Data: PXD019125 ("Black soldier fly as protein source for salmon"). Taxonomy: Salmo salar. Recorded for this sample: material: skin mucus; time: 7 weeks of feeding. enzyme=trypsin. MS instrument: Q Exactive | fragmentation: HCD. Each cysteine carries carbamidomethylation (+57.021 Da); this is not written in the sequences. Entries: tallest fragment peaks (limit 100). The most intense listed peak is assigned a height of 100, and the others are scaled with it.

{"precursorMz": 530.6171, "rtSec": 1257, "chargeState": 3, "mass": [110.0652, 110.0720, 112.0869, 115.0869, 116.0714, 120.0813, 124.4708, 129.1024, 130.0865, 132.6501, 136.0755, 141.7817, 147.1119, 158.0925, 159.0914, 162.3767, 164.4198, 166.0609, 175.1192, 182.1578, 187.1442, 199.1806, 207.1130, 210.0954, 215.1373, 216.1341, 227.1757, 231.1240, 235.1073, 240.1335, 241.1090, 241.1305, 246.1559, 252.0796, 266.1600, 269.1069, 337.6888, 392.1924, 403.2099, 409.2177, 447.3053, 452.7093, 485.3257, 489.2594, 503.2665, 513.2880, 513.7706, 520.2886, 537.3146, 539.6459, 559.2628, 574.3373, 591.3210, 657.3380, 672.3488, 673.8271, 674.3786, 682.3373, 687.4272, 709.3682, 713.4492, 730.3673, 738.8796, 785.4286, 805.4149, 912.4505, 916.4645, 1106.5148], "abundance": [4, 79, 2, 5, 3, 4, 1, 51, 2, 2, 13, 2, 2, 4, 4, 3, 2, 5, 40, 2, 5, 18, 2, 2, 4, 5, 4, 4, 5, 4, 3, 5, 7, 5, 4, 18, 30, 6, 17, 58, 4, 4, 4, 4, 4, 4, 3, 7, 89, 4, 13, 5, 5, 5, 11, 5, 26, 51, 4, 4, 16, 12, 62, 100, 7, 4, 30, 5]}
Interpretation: ILTRWDMHKYAR
Reliability: 99%
Error: -0.1 ppm
Backbone bonds with an ion: 9 of 11
Labelled peaks:
  110.07 immonium H
  112.09 immonium R-NH3
  136.08 immonium Y
  158.09 y(1)-NH3
  159.09 immonium W
  175.12 y(1)
  187.14 int LT-CO
  199.18 a(2)
  207.11 int YA-CO
  215.14 int LT
  227.18 b(2)
  235.11 int YA
  246.16 y(2)
  266.16 int HK
  269.11 int MH
  337.69 y(5)++
  392.19 y(3)-NH3
  403.21 y(6)++
  409.22 y(3)
  520.29 y(4)-NH3
  537.31 y(4)
  559.26 int TRWD
  591.32 b(9)++
  657.34 y(5)-NH3
  673.83 y(10)-NH3++
  674.38 y(5)
  682.34 y(10)++
  730.37 y(11)-NH3++
  738.88 y(11)++
  785.43 b(6)
  805.41 y(6)
  916.46 b(7)
  1106.51 y(8)